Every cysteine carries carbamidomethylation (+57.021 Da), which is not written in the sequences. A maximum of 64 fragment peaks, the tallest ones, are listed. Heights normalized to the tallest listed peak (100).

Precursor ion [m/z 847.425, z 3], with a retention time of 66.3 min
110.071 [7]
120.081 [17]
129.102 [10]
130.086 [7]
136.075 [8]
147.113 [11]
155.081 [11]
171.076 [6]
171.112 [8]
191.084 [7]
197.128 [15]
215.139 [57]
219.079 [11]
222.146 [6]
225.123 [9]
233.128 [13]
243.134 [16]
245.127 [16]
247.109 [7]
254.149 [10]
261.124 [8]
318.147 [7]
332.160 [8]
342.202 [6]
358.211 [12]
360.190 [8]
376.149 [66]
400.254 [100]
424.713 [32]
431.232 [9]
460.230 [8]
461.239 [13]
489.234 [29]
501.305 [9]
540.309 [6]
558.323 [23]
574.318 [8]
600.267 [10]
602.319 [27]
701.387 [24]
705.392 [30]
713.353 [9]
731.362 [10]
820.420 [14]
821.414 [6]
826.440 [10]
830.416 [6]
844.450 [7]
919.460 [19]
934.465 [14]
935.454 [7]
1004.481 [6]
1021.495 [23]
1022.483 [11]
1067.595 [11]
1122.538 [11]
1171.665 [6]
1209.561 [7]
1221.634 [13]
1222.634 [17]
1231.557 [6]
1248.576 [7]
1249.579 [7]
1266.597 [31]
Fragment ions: 147.113 is y1, 400.254 is y4, 501.305 is y5, 558.323 is y6, 705.392 is y7, 820.420 is y8, 934.465 is y9, 1021.495 is y10, 1122.538 is y11, 1209.561 is y12, 1266.597 is y13, 243.134 is b2, 731.362 is b6, 844.450 is b7, 129.102 is y1-H2O, 130.086 is y1-NH3, 540.309 is y6-H2O, 1004.481 is y10-NH3, 1248.576 is y13-H2O, 1249.579 is y13-NH3, 225.123 is b2-H2O, 600.267 is b5-H2O, 713.353 is b6-H2O, 826.440 is b7-H2O, 215.139 is a2, 155.081 is int(PG), 171.112 is int(LG), 191.084 is int(M(ox)A-CO), 219.079 is int(M(ox)A), 233.128 is int(PY-CO), 247.109 is int(VM(ox)), 254.149 is int(PGV), 261.124 is int(PY), 318.147 is int(VM(ox)A), 342.202 is int(DIL), 376.149 is int(PYD), 431.232 is int(LVM(ox)A), 489.234 is int(LPYD), 602.319 is int(PYDIL), 701.387 is int(PYDILV), 120.081 is immonium F, 136.075 is immonium Y
Likeliest peptide: ELPYDILVM(ox)ALGSTSNDFGTPGVK (confident)
Modifications: oxidation on M9 | Formula: C113H178N26O38S | Share of listed intensity explained: 75% | Cleavages seen: 14 of 23 | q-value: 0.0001 | Precursor neutral mass: 2539.253 Da | Order not shown by the fragments: E1-L2, P3-I6, V8-L11, P21-V23

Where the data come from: Proteolysis: trypsin. MS/MS on Q Exactive, fragmentation by HCD.